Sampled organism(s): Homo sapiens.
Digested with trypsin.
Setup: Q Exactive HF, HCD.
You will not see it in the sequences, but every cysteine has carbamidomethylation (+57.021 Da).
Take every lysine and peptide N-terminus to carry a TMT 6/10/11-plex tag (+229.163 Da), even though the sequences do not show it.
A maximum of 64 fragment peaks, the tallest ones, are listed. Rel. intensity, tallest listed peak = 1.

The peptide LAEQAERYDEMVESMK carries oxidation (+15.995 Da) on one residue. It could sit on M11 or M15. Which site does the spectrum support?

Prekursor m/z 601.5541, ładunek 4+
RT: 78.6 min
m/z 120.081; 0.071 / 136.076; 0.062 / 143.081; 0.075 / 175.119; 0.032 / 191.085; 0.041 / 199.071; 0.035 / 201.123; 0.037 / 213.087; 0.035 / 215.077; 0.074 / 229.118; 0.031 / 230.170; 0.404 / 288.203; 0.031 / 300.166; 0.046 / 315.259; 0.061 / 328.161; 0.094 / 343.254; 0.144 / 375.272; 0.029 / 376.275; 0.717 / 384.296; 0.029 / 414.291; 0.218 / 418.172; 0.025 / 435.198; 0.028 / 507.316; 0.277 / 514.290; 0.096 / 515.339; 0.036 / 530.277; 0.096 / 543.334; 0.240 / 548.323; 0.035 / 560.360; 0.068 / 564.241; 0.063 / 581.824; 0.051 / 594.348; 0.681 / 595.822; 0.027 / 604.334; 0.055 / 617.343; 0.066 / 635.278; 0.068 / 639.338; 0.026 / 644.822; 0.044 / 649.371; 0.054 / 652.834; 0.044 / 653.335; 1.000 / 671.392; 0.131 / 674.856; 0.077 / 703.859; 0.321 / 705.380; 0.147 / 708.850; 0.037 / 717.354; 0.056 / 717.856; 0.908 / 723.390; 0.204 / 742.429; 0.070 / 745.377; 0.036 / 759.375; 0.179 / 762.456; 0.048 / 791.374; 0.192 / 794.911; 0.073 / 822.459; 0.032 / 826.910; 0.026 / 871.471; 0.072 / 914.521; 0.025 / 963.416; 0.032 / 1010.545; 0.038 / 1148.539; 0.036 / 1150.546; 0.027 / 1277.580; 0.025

Answer: M11 (LAEQAERYDEM(+15.99)VESMK). Ion evidence (y2 at 507.316, y3 at 594.348 and y4 at 723.390) fits M11, not M15.

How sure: almost certain
Peak assignments:
653.335 → b9++
717.856 → b10++
376.275 → y1
594.348 → y3
230.170 → cleaved tag
507.316 → y2
543.334 → b3
414.291 → b2
723.390 → y4
791.374 → b11++
705.380 → y4-H2O
343.254 → b1
671.392 → b4
514.290 → b7++
871.471 → b6
742.429 → b5
564.241 → int ERYD
136.076 → imm Y
315.259 → a1
644.822 → b9-NH3++
1010.545 → b7-NH3
708.850 → b10-H2O++
201.123 → int VE-CO
515.339 → a3
822.459 → y5
229.118 → int VE
435.198 → int RYD
595.822 → b8++